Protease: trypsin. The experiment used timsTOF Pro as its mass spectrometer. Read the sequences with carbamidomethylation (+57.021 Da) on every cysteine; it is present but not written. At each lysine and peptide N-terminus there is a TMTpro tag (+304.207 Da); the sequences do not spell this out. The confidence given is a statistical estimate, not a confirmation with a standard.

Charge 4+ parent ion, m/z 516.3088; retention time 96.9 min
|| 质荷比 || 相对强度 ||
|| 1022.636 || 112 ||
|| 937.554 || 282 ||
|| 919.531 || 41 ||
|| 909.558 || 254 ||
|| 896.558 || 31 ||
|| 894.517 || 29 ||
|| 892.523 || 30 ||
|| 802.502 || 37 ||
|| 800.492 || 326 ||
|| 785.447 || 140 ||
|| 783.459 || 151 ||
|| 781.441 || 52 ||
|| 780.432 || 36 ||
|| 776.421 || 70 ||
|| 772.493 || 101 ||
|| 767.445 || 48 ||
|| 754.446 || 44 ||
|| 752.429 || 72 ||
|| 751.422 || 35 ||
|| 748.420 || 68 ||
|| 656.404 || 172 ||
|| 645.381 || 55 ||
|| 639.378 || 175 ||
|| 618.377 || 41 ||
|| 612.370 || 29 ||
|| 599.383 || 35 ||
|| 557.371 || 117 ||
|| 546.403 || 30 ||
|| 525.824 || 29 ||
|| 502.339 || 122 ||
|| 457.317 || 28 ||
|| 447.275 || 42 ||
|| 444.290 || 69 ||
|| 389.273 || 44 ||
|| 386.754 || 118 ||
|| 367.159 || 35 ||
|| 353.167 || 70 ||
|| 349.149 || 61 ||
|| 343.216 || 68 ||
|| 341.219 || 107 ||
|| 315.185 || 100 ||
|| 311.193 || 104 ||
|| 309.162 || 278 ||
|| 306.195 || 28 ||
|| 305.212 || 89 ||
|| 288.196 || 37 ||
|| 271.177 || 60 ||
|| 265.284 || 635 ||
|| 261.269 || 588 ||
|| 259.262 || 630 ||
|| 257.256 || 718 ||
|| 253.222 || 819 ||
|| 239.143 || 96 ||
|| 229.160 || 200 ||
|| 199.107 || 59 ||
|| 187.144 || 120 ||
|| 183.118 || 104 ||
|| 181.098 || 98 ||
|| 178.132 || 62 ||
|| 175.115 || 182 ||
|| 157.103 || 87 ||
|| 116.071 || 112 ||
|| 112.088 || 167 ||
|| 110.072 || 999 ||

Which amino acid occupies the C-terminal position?
Arginine, i.e. R.

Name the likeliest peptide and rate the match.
{"RLPEHLQVEGPTLLR": "99%"}

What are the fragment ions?
y4 502.339
y5 +P 599.383
y6 +G 656.404
y7 +E 785.447
b4 800.492
b5 +H 937.554
b6^2+ +L 525.824
b8^2+ +QV 639.378
y2-NH3 271.177
y7-H2O 767.445
b2-NH3 557.371
b4-NH3 783.459
b5-H2O 919.531
a2 546.403
a4 772.493
a5 909.558
int. LQV 341.219
imm(H) 110.072
imm(R-NH3) 112.088
whole tag 305.212